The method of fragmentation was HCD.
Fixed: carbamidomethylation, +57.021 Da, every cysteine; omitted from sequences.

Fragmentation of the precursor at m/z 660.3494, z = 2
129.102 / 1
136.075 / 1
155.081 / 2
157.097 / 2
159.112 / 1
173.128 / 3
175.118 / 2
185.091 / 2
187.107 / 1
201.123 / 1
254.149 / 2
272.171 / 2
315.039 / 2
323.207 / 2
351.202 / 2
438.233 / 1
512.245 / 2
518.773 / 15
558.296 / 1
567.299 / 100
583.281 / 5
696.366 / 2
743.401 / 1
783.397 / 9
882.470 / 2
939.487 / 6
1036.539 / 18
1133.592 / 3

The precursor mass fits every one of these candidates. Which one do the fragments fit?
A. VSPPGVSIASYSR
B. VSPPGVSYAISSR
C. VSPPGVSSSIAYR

VSPPGVSIASYSR (A). b and y ions matched in the spectrum: 13 for A, 11 for B and 11 for C.

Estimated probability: 0.99
Peak assignments:
  129.102 GV-CO internal
  136.075 Imm-Y
  155.081 PG internal
  157.097 GV internal
  159.112 a2
  173.128 SI-CO internal
  175.118 y1
  185.091 SP internal
  187.107 b2
  201.123 SI internal
  254.149 PGV internal
  351.202 PPGV internal
  438.233 b5
  512.245 y4
  518.773 y10++
  558.296 y11-H2O++
  567.299 y11++
  583.281 y5
  696.366 y6
  783.397 y7
  882.470 y8
  939.487 y9
  1036.539 y10
  1133.592 y11